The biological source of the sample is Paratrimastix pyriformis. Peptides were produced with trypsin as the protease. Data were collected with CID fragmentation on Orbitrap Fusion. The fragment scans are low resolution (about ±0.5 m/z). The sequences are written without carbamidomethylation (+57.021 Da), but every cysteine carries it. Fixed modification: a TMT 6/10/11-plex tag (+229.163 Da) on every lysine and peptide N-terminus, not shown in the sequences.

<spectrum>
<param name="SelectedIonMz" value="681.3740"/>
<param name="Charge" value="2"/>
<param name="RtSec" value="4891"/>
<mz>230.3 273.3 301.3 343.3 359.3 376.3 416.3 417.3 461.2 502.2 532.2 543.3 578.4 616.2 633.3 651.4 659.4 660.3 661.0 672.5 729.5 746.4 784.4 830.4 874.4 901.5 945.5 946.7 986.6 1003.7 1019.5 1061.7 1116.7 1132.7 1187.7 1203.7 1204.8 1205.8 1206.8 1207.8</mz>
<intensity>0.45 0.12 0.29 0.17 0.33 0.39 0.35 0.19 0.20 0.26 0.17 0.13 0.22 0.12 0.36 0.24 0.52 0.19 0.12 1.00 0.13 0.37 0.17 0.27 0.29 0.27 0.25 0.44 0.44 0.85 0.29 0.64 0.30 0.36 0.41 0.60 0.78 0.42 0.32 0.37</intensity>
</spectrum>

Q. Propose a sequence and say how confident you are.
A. ACATLQELAR
ID confidence: 99%

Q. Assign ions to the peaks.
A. 359.3 -> y3 | 616.2 -> y5 | 729.5 -> y6 | 830.4 -> y7 | 901.5 -> y8 | 1061.7 -> y9 | 301.3 -> b1 | 461.2 -> b2 | 532.2 -> b3 | 633.3 -> b4 | 746.4 -> b5 | 874.4 -> b6 | 1003.7 -> b7 | 1116.7 -> b8 | 1187.7 -> b9 | 273.3 -> a1 | 672.5 -> p-H2O(2+)